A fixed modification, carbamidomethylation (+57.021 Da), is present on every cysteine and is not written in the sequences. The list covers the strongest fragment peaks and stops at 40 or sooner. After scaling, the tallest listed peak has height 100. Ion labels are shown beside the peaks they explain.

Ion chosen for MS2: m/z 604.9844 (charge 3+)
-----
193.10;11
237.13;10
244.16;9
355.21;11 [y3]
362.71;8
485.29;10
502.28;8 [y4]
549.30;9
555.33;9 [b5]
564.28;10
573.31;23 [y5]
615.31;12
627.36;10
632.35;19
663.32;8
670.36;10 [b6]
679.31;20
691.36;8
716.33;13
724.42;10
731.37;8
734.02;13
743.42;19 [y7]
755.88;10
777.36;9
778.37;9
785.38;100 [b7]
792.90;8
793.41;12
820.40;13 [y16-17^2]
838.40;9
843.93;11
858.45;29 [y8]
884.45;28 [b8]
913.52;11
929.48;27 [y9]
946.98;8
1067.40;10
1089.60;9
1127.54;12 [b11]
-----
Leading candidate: RLLGDDDVADGLAFHAK
Chance of being right: 99%
Chemical formula: C79H125N23O26; Calculated monoisotopic mass: 1811.9166 Da; Measured neutral mass: 1811.931 Da

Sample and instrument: The origin of the sample is Homo sapiens. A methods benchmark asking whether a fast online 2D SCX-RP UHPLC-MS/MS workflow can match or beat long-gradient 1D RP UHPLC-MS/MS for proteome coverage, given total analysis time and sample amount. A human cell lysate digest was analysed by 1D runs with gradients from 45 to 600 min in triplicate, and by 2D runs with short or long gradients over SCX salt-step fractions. The sample: run type: fraction series; material: cell lysate tryptic digest; method: 2D SCX-RP UHPLC-MS/MS, long gradients; fraction: SCX 500 mM salt step. Proteolysis was carried out with trypsin. The peptide ions were fragmented by HCD.